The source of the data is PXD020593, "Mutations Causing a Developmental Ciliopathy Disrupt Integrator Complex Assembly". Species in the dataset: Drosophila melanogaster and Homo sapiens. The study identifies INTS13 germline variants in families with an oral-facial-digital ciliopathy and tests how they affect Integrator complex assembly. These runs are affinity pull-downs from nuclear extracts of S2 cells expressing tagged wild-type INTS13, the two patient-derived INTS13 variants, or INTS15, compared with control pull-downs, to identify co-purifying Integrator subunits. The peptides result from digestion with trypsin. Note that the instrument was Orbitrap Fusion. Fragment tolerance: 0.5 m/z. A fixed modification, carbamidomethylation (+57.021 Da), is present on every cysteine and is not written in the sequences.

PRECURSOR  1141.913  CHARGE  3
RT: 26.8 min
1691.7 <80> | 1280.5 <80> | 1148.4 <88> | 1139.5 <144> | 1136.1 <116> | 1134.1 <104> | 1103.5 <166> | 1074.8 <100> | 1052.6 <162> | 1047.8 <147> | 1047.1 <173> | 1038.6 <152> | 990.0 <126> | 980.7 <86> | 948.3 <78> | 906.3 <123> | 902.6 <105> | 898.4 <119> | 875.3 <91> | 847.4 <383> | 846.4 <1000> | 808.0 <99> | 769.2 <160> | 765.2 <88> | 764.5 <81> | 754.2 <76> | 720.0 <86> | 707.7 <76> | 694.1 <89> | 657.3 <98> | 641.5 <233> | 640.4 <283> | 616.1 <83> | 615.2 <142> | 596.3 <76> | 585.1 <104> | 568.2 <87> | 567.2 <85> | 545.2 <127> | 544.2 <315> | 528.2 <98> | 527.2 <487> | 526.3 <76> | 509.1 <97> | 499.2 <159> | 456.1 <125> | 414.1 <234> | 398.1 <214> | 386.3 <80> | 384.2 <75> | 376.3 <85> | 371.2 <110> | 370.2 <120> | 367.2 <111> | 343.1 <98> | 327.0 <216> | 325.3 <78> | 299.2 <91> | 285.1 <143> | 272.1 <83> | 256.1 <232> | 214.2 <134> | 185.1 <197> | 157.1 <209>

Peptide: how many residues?
34 amino acid residues.

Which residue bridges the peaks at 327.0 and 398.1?
The step is 71.1; alanine (A) has residue mass 71.0 and matches it.

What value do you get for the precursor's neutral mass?
Taking the proton mass 1.00728 off the m/z and then multiplying by 3 gives 3422.717 Da.

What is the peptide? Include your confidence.
1. AIAAAEIESYQAINSSIPSGGLPMHQTAAPATQK - 99%

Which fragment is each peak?
y17 2+ 846.4, b6 527.2, y5 544.2, b7 640.4, b3 256.1, b4 327.0, b5 398.1, a2 157.1, b2 185.1, y21 2+ 1047.1, y22 2+ 1103.5, y10 1052.6, b8 769.2, a6 499.2, y23 2+ 1139.5, y6 615.2, y5 13C 545.2, y20 2+ 990.0, a5 370.2, y9-NH3 898.4, precursor-H2O 3+ 1136.1, b6 13C 528.2, y12 1280.5, y17 1691.7, y5-H2O 526.3, y18-H2O 3+ 596.3